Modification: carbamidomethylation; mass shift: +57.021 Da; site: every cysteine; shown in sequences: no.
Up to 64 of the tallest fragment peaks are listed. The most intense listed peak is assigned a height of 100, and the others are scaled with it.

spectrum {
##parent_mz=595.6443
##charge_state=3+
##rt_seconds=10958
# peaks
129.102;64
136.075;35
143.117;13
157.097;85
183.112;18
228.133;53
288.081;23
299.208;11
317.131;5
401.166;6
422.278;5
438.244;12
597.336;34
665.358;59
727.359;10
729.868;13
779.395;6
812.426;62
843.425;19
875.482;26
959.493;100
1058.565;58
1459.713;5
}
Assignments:
m/z 422.278: y3 +KFK
m/z 665.358: y6 +GAD
m/z 812.426: y7 +F
m/z 959.493: y8 +F
m/z 1058.565: y9 +V
m/z 729.868: y13++
m/z 779.395: y14++ +V
m/z 843.425: y16++ +GA
m/z 157.097: b2 +VG
m/z 228.133: b3 +A
m/z 727.359: b8
m/z 129.102: a2
m/z 288.081: DGD internal
m/z 401.166: DGDI internal
Rank 1: VGAVDGDIVFFGADKFK
Confidence: high, 99%
Alternative assignments: none in contention
Formula: C84H125N19O24
Theoretical neutral mass: 1783.9145 Da
Explained intensity: 78%
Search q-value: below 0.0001
Taxon: Pseudomonas putida
Neutral mass: 1783.911 Da
Order not fixed by the main ion series: D5-I8, G12-D14, K15-K17

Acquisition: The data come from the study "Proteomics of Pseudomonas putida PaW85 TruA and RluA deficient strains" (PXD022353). The biological material was derived from Pseudomonas putida KT2440. For digestion, trypsin was used. Source instrument: LTQ Orbitrap XL.